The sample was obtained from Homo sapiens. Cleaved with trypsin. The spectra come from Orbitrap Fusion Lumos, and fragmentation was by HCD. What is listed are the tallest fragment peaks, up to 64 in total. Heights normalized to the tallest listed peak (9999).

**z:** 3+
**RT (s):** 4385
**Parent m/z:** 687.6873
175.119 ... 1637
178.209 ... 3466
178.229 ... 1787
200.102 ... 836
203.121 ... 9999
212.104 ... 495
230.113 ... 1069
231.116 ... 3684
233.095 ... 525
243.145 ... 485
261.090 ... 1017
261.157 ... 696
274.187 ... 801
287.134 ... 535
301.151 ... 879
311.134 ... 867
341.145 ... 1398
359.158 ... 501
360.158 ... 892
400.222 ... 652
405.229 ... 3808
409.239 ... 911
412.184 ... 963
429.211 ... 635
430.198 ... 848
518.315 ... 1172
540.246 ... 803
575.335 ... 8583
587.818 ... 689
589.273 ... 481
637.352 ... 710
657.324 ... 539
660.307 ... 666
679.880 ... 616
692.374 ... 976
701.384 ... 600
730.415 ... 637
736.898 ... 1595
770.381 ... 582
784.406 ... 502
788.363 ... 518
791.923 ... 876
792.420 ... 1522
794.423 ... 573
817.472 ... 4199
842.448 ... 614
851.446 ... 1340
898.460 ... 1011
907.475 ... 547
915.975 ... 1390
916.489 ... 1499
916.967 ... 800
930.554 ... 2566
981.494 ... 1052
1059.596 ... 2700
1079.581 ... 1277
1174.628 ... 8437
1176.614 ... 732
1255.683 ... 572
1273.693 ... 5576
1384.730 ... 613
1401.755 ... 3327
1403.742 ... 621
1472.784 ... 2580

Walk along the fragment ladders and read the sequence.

The neutral mass of the precursor (m/z 687.6873, 3+) is 2060.040 Da.

y series, reading in from the C-terminus, initial value water plus a proton (19.018):
y1 175.119: +156.101 = R
y2 274.187: +99.068 = V
y3 405.229: +131.042 = M
y4 518.315: +113.086 = L/I
y5 575.335: +57.020 = G
y ion 817.472: +242.137 = a gap consistent with E + L/I, or K + N
y ion 930.554: +113.082 = L/I
y ion 1059.596: +129.042 = E
y ion 1174.628: +115.032 = D
y ion 1273.693: +99.065 = V
y ion 1401.755: +128.062 = Q
y ion 1472.784: +71.029 = A
Remaining mass between the last y ion and MH+: 588.26 = an unresolved gap

The b-ion series, read from the N-terminus, with a start of 1.007 (one proton):
b2 231.116: +230.109 = a gap consistent with E + T, or M + V
b3 360.158: +129.042 = E
b5 589.273: +229.115 = a gap consistent with Q + T
b6 660.307: +71.034 = A
b7 788.363: +128.056 = Q

These singly charged ions give only part of the sequence: [230.109 Da]E[229.115 Da]AQVDEL[242.137 Da]GLMVR. Mass does not tell L from I, so L stands for either.

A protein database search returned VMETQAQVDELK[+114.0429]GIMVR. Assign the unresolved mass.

230.109: VM, 230.109 by calculation
229.115: TQ, 229.106 by calculation
242.137: K[+114.0429], 242.138 by calculation
Calculated mass 2060.039 Da; observed 2060.040 Da.

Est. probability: 99%
Interpreted peaks:
- y3^2, 203.121
- y5, 575.335
- y9, 1174.628
- y10, 1273.693
- y6, 817.472
- y3, 405.229
- b2, 231.116
- y11, 1401.755
- y8, 1059.596
- y12, 1472.784
- y7, 930.554
- y1, 175.119
- y12^2, 736.898
- y13-17^2, 792.420
- internal-ETQ-18, 341.145
- y15^2, 915.975
- y14^2, 851.446
- y4, 518.315
- internal-TQ, 230.113
- y16^2, 981.494
- internal-ME, 261.090
- y11-18^2, 692.374
- y6^2, 409.239
- b3, 360.158
- internal-TQA, 301.151
- y13-18^2, 791.923
- internal-QA, 200.102
- y2, 274.187
- y10^2, 637.352
- y9^2, 587.818
- b6, 660.307
- internal-TQAQ, 429.211
- y14-18^2, 842.448
- y11-17, 1384.730
- y11^2, 701.384
- y10-18, 1255.683
- internal-ME-28, 233.095
- b7, 788.363
- internal-ETQ, 359.158
- internal-TQ-18, 212.104
- b5, 589.273